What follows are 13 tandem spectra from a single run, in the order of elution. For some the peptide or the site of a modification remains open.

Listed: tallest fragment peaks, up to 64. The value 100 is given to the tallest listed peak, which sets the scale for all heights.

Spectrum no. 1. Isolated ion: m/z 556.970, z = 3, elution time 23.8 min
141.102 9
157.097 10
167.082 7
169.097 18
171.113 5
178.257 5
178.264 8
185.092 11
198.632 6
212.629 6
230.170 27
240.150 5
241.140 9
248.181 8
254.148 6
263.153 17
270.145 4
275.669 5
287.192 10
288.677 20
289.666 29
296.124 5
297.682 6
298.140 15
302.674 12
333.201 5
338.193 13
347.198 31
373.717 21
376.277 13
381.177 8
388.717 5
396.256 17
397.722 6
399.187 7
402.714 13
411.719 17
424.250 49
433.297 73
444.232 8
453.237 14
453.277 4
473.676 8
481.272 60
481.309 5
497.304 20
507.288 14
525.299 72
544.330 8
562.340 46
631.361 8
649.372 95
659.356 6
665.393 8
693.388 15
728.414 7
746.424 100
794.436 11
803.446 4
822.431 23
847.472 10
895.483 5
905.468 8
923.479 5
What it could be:
#1 [TMT6plex]-GHTPAETPSEGK[TMT6plex] [99%]
Modifications: a TMT 6/10/11-plex tag on the N-terminus and a TMT 6/10/11-plex tag on K12; Chemical formula: C66[13C]8H119N17[15N]2O24; Calculated mass: 1667.8884 Da
Peaks accounted for: internal PA-CO 141.102, internal PS-CO 157.097, internal PS-H2O 167.082, internal PA 169.097, internal PS 185.092, b2(2+) 212.629, intact tag 230.170, b3-H2O(2+) 254.148, b3(2+) 263.153, internal TPA 270.145, b1 287.192, internal PAE 298.140, b4-H2O(2+) 302.674, b5-H2O(2+) 338.193, b5(2+) 347.198, y5(2+) 373.717, y1 376.277, a2 396.256, internal TPAE 399.187, b6-H2O(2+) 402.714, b6(2+) 411.719, b2 424.250, y2 433.297, b7-H2O(2+) 453.237, a3 497.304, b3-H2O 507.288, b3 525.299, y3-H2O 544.330, y3 562.340, y4-H2O 631.361, y4 649.372, a5 665.393, b5 693.388, y5-H2O 728.414, y5 746.424, a6 794.436, b6 822.431, y6 847.472, a7 895.483, b7-H2O 905.468, b7 923.479

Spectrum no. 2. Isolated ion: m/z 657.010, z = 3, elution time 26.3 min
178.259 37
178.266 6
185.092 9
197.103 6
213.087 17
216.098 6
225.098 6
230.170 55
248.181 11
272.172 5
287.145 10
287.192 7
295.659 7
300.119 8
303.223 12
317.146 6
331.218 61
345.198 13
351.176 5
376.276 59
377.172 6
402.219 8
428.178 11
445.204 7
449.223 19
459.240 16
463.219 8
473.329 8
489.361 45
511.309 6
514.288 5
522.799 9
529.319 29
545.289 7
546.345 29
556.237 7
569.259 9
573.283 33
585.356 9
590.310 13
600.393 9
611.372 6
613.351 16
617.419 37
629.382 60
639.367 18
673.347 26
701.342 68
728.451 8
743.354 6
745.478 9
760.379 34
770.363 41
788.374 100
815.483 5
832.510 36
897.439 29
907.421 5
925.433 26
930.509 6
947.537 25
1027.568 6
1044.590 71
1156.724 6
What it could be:
#1 [TMT6plex]-DGGNQSHPDSQQLK[TMT6plex] [99%]
Modifications: a TMT 6/10/11-plex tag on the N-terminus and a TMT 6/10/11-plex tag on K14; Chemical formula: C76[13C]8H135N23[15N]2O29; Calculated mass: 1968.0067 Da
Peaks accounted for: internal PD-CO 185.092, internal SH-CO 197.103, internal PD 213.087, internal QS 216.098, internal SH 225.098, intact tag 230.170, internal PDS 300.119, b1 345.198, y1 376.276, b2 402.219, internal PDSQ 428.178, b3 459.240, b7(2+) 463.219, y2 489.361, y7-NH3(2+) 514.288, y7(2+) 522.799, a4 545.289, internal PDSQQ 556.237, b9(2+) 569.259, b4 573.283, y3-NH3 600.393, y3 617.419, a5 673.347, b5 701.342, y4-NH3 728.451, y4 745.478, a6 760.379, b6-H2O 770.363, b6 788.374, y5-NH3 815.483, y5 832.510, a7 897.439, b7-H2O 907.421, b7 925.433, y6-NH3 930.509, y6 947.537, y7-NH3 1027.568, y7 1044.590

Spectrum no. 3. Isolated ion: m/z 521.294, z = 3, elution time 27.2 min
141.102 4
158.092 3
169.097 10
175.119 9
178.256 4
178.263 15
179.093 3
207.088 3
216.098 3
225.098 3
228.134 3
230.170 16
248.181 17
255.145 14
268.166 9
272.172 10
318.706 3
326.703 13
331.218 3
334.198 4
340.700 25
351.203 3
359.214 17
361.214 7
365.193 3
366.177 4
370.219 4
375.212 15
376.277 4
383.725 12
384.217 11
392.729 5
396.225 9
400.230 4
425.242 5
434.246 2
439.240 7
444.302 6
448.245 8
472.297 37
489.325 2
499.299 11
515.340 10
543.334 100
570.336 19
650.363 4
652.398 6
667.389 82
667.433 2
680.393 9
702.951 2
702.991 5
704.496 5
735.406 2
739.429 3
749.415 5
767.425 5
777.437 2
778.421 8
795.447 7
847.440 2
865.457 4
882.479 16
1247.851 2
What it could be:
#1 [TMT6plex]-ELAHSQPAVQPR [99%]
Modifications: a TMT 6/10/11-plex tag on the N-terminus; Chemical formula: C65[13C]4H113N20[15N]O20; Calculated mass: 1560.8575 Da
Peaks accounted for: internal PA-CO 141.102, y1-NH3 158.092, internal PA 169.097, y1 175.119, internal HS-H2O 207.088, internal SQ 216.098, internal HS 225.098, internal VQ 228.134, intact tag 230.170, y2-NH3 255.145, internal PAV 268.166, y2 272.172, a1 331.218, y6(2+) 334.198, b4(2+) 340.700, b1 359.214, b5-H2O(2+) 375.212, b5(2+) 384.217, internal QPAV 396.225, y3 400.230, b6-H2O(2+) 439.240, a2 444.302, b6(2+) 448.245, b2 472.297, y4 499.299, a3 515.340, b3 543.334, y5 570.336, y6-NH3 650.363, a4 652.398, y6 667.389, b4 680.393, a5 739.429, b5-H2O 749.415, b5 767.425, y7-NH3 778.421, y7 795.447, y8-NH3 865.457, y8 882.479

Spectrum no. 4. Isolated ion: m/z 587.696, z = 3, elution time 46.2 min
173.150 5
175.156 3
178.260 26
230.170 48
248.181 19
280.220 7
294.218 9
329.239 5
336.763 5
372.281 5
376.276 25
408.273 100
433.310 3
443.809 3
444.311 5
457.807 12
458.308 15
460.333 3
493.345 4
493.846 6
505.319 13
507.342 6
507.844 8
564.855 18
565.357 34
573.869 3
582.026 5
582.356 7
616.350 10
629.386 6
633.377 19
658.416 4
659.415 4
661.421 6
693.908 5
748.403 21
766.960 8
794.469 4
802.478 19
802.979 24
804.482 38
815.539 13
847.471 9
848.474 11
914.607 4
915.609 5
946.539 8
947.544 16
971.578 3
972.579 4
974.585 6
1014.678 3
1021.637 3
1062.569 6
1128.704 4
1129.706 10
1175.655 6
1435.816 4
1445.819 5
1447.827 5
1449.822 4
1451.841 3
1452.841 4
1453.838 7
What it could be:
#1 [TMT6plex]-K[TMT6plex]LDVVDQEK[TMT6plex] [99%]
Modifications: a TMT 6/10/11-plex tag on the N-terminus, a TMT 6/10/11-plex tag on K1 and a TMT 6/10/11-plex tag on K9; Chemical formula: C70[13C]12H140N15[15N]3O23; Calculated mass: 1760.0652 Da
Peaks accounted for: intact tag 230.170, b1(2+) 294.218, y1 376.276, b3(2+) 408.273, b4(2+) 457.807, y2 505.319, b5(2+) 507.342, b6(2+) 564.855, y3-NH3 616.350, y3 633.377, y4 748.403, b3 815.539, y5 847.471, b4 914.607, b4 iso1 915.609, y6 946.539, b6 1128.704

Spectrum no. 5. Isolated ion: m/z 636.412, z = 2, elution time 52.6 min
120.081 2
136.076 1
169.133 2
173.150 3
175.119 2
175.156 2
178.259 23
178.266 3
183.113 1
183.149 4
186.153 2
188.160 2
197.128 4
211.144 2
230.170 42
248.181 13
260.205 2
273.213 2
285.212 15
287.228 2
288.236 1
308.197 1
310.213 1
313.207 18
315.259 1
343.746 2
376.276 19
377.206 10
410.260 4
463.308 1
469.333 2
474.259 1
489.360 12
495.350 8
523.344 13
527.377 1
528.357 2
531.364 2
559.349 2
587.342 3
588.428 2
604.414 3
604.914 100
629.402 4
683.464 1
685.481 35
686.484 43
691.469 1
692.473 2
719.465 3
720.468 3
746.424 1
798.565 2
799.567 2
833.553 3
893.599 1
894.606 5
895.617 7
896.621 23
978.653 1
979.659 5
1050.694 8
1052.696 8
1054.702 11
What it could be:
#1 [TMT6plex]-M[Oxidation]PIPVIK[TMT6plex] [99%]
Modifications: a TMT 6/10/11-plex tag on the N-terminus, oxidation on M1 and a TMT 6/10/11-plex tag on K7; Chemical formula: C54[13C]8H108N10[15N]2O13S; Calculated mass: 1270.8089 Da
Peaks accounted for: intact tag 230.170, y1 376.276, b1 377.206, b2-CH4SO 410.260, b2 474.259, y2 489.360, b3-CH4SO 523.344, a3 559.349, b3 587.342, y3 588.428, precursor-CH4SO(2+) 604.414, y4 685.481, b5-CH4SO 719.465, y5 798.565, y6 895.617

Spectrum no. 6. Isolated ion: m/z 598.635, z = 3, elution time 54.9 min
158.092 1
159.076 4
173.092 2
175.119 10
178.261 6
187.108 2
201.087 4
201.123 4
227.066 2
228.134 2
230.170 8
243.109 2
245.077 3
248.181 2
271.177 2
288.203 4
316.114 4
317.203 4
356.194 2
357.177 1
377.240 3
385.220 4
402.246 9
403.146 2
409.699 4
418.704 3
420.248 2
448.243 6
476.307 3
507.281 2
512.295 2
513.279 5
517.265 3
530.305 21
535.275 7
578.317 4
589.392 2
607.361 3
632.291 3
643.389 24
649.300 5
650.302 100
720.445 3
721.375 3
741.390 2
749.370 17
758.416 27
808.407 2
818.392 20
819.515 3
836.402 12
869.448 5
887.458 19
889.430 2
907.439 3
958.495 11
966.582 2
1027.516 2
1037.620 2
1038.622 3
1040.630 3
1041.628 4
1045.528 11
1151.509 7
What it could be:
#1 [TMT6plex]-SMSDVSAEDIQNLR [99%]
Modifications: a TMT 6/10/11-plex tag on the N-terminus; Chemical formula: C70[13C]4H125N20[15N]O28S; Calculated mass: 1792.8828 Da
Peaks accounted for: y1-NH3 158.092, internal SA 159.076, internal AE-CO 173.092, y1 175.119, internal VS 187.108, internal AE 201.087, internal ED-H2O 227.066, internal NL 228.134, intact tag 230.170, internal QN 243.109, internal ED 245.077, y2-NH3 271.177, y2 288.203, internal AED 316.114, b1 317.203, internal IQN 356.194, internal DIQ 357.177, y3-NH3 385.220, y3 402.246, internal SAED 403.146, a2 420.248, b2 448.243, a3 507.281, y4-H2O 512.295, y4-NH3 513.279, b3-H2O 517.265, y4 530.305, b3 535.275, b4-H2O 632.291, y5 643.389, b4 650.302, a5 721.375, y6-NH3 741.390, b5 749.370, y6 758.416, a6 808.407, b6-H2O 818.392, b6 836.402, y7-H2O 869.448, y7 887.458, b7-H2O 889.430, b7 907.439, y8 958.495, y9-H2O 1027.516, y9 1045.528, b9 1151.509
Apparently also in the isolation window: [TMT6plex]-FVLSSGK[TMT6plex], charge 2, m/z 598.38; its peaks: b2 476.307, b3 589.392, y4 607.361, y5 720.445, y6 819.515

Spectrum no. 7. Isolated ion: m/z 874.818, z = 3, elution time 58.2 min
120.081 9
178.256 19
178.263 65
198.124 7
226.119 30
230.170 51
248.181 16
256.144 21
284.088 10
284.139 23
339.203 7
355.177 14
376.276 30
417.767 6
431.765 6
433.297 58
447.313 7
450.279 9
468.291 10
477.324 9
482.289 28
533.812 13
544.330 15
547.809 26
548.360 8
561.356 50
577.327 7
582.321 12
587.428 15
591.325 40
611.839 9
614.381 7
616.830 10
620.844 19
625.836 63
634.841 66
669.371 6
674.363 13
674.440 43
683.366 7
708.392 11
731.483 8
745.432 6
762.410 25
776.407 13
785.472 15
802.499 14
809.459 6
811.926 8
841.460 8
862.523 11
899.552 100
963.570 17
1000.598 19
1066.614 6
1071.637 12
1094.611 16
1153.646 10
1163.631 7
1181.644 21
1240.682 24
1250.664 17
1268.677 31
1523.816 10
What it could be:
#1 [TMT6plex]-K[TMT6plex]GSMTMSSPWATPQLQGK[TMT6plex] [99%]
Modifications: a TMT 6/10/11-plex tag on the N-terminus, a TMT 6/10/11-plex tag on K1 and a TMT 6/10/11-plex tag on K18; Chemical formula: C107[13C]12H195N26[15N]3O32S2; Calculated mass: 2621.4278 Da
Peaks accounted for: internal PQ-CO 198.124, internal PQ 226.119, intact tag 230.170, internal PW-CO 256.144, internal PW 284.139, internal PQL 339.203, internal PWA 355.177, y1 376.276, b4(2+) 431.765, y2 433.297, y6(2+) 450.279, b5(2+) 482.289, y3-NH3 544.330, b6(2+) 547.809, y3 561.356, b7-H2O(2+) 582.321, b1 587.428, b7(2+) 591.325, y9-NH3(2+) 620.844, b8-H2O(2+) 625.836, b8(2+) 634.841, y10-NH3(2+) 669.371, b9-H2O(2+) 674.363, y4 674.440, b9(2+) 683.366, b3 731.483, b10(2+) 776.407, y5-NH3 785.472, y5 802.499, b11(2+) 811.926, b4 862.523, y6 899.552, b5 963.570, y7 1000.598, a6 1066.614, y8 1071.637, b6 1094.611, a7 1153.646, b7-H2O 1163.631, b7 1181.644, y9-NH3 1240.682, b8-H2O 1250.664, b8 1268.677

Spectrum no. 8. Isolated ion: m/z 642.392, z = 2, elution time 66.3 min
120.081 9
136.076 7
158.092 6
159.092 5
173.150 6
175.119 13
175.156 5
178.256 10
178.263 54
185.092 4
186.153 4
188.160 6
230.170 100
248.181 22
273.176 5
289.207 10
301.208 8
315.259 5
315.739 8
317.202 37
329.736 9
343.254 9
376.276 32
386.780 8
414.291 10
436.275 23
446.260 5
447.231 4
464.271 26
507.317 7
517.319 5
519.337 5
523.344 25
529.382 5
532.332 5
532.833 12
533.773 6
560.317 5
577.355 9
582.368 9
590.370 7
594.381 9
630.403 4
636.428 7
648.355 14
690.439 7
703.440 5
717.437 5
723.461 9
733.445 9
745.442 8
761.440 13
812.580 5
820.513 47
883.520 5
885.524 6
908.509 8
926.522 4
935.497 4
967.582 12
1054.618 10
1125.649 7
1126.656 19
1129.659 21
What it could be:
#1 [TMT6plex]-SFPSIFK[TMT6plex] [50%]
#2 [TMT6plex]-SFPSLFK[TMT6plex] [50%]
Leucine and isoleucine cannot be told apart here.
Peaks accounted for (first sequence): immonium F 120.081, intact tag 230.170, a1 289.207, b1 317.202, y1 376.276, a2 436.275, b2-H2O 446.260, b2 464.271, y2 523.344, y3 636.428, b4 648.355, y4 723.461, a5 733.445, b5 761.440, y5 820.513, b6 908.509, y6 967.582

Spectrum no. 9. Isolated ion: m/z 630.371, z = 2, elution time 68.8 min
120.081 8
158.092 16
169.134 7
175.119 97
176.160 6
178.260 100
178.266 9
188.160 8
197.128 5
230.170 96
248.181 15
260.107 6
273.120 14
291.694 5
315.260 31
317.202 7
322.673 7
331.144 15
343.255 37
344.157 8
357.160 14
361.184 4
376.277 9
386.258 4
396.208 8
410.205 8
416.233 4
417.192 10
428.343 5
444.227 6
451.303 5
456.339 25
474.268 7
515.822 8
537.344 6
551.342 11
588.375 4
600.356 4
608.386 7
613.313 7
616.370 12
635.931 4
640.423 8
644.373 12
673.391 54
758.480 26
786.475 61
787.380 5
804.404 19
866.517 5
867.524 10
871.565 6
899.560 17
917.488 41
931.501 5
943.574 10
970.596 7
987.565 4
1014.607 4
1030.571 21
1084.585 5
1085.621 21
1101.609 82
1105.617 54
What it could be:
#1 [TMT6plex]-LLC[Carbamidomethyl]GLLADR [99%]
Modifications: a TMT 6/10/11-plex tag on the N-terminus and carbamidomethylation on C3; Chemical formula: C52[13C]4H99N14[15N]O15S; Calculated mass: 1258.7270 Da
Peaks accounted for: y1-NH3 158.092, y1 175.119, intact tag 230.170, y2-NH3 273.120, a1 315.260, internal LC[Carbamidomethyl]G 331.144, b1 343.255, y3-NH3 344.157, y3 361.184, a2 428.343, internal LC[Carbamidomethyl]GL 444.227, b2 456.339, y4 474.268, a3 588.375, b3 616.370, y6 644.373, b4 673.391, a5 758.480, b5 786.475, y7-NH3 787.380, y7 804.404, a6 871.565, b6 899.560, y8 917.488, b7 970.596, b8 1085.621

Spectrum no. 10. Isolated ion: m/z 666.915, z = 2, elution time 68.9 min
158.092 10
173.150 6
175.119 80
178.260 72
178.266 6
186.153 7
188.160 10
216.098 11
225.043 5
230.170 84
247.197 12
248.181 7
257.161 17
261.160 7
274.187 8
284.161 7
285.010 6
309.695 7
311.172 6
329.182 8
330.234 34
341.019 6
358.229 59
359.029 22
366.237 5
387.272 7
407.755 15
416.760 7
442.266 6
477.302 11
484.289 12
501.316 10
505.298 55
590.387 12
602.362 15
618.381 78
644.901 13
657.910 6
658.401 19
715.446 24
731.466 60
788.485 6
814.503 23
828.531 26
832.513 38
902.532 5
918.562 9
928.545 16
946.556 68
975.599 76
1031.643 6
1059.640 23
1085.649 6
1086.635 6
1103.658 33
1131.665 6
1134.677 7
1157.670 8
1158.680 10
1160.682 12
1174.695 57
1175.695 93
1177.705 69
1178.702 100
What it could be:
#1 [TMT6plex]-QFLLTNLVR [99%]
Modifications: a TMT 6/10/11-plex tag on the N-terminus; Chemical formula: C59[13C]4H106N15[15N]O15; Calculated mass: 1331.8128 Da
Peaks accounted for: y1-NH3 158.092, y1 175.119, internal TN 216.098, intact tag 230.170, y2-NH3 257.161, internal FL 261.160, y2 274.187, internal LTN-H2O 311.172, internal LTN 329.182, a1 330.234, b1 358.229, y3 387.272, internal LLTN 442.266, a2 477.302, y4-NH3 484.289, y4 501.316, b2 505.298, a3 590.387, y5 602.362, b3 618.381, precursor-H2O(2+) 657.910, precursor-NH3(2+) 658.401, y6 715.446, b4 731.466, b5-H2O 814.503, y7 828.531, b5 832.513, a6 918.562, b6-H2O 928.545, b6 946.556, y8 975.599, a7 1031.643, b7 1059.640

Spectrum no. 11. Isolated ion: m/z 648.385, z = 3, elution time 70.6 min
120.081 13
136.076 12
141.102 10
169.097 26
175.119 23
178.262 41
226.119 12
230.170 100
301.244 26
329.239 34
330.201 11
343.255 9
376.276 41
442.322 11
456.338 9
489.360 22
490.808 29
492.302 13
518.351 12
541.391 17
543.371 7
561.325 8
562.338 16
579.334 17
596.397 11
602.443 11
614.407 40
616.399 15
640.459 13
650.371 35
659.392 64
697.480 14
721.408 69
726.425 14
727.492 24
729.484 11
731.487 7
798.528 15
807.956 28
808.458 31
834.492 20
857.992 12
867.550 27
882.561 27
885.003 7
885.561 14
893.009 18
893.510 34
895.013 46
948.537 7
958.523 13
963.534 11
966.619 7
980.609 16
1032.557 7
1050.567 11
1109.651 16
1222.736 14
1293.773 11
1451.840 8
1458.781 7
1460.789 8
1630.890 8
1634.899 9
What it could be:
#1 [TMT6plex]-VYSAALESFLTK[TMT6plex]R [99%]
Modifications: a TMT 6/10/11-plex tag on the N-terminus and a TMT 6/10/11-plex tag on K12; Chemical formula: C84[13C]8H149N19[15N]2O24; Calculated mass: 1942.1293 Da
Peaks accounted for: immonium F 120.081, immonium Y 136.076, y1 175.119, intact tag 230.170, a1 301.244, b1 329.239, y6(2+) 490.808, b2 492.302, b3-H2O 561.325, b3 579.334, y3-NH3 616.399, b4 650.371, b5 721.408, y11(2+) 726.425, y4-NH3 729.484, y12(2+) 807.956, y12(2+) iso1 808.458, b6 834.492, b7 963.534, y6 980.609, b8-H2O 1032.557, b8 1050.567, y7 1109.651, y8 1222.736, y9 1293.773, y11 1451.840
Apparently also in the isolation window: [TMT6plex]-LISALASVPAMPGEK[TMT6plex], charge 3, m/z 648.05; its peaks: y1 376.276, b2 456.338, b3 543.371, y3 562.338, b4 614.407, y4 659.392, b5 727.492, b6 798.528, b7 885.561, y7 958.523

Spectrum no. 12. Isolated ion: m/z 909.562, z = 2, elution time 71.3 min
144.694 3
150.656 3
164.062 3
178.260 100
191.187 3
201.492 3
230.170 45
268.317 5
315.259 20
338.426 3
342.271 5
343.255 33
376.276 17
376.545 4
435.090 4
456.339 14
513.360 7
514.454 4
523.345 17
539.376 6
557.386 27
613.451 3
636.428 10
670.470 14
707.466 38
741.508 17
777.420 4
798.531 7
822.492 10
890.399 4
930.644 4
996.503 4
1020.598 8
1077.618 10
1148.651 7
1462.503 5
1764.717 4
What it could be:
#1 [TMT6plex]-IITLAGPTDAIFK[TMT6plex] [99%]
Modifications: a TMT 6/10/11-plex tag on the N-terminus and a TMT 6/10/11-plex tag on K13; Chemical formula: C80[13C]8H146N16[15N]2O22; Calculated mass: 1817.1068 Da
Peaks accounted for: intact tag 230.170, a1 315.259, b1 343.255, y1 376.276, b2 456.339, y2 523.345, b3-H2O 539.376, b3 557.386, y3 636.428, b4 670.470, y4 707.466, b5 741.508, b6 798.531, y5 822.492, y7 1020.598, y8 1077.618, y9 1148.651

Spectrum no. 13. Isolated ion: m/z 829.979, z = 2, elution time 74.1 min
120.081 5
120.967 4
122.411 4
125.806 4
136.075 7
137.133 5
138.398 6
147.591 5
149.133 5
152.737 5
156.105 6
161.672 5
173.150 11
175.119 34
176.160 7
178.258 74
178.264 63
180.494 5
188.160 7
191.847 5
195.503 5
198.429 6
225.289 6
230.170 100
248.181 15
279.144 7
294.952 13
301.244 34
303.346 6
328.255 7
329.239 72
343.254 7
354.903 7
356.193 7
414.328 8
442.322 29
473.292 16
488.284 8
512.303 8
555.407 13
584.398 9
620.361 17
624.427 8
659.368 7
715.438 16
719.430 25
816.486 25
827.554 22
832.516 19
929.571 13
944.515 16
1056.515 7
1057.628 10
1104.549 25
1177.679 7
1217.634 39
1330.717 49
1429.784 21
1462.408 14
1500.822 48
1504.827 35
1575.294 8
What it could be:
#1 [TMT6plex]-VILC[Carbamidomethyl]TIQNLAER [99%]
Modifications: a TMT 6/10/11-plex tag on the N-terminus and carbamidomethylation on C4; Chemical formula: C69[13C]4H128N19[15N]O21S; Calculated mass: 1657.9388 Da
Peaks accounted for: y1 175.119, intact tag 230.170, a1 301.244, b1 329.239, internal IQN 356.193, a2 414.328, b2 442.322, y4 488.284, b3 555.407, b4 715.438, b5 816.486, b6 929.571, y8 944.515, b7 1057.628, y9 1104.549, y10 1217.634, y11 1330.717
Apparently also in the isolation window: [TMT6plex]-TAAFVLPILQK[TMT6plex], charge 2, m/z 830.03; its peaks: b3 473.292, b4 620.361, b5 719.430, y5 827.554, b6 832.516

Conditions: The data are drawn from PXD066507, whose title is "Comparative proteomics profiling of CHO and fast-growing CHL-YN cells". Organism of origin: Cricetulus griseus. The sample: tmt channels: CHO-K1-IgG cells, CHL-YN-IgG cells, lung tissue (triplicates); fraction: 23. Proteolysis: trypsin. Fragmentation by HCD; spectra measured on Orbitrap Fusion Lumos.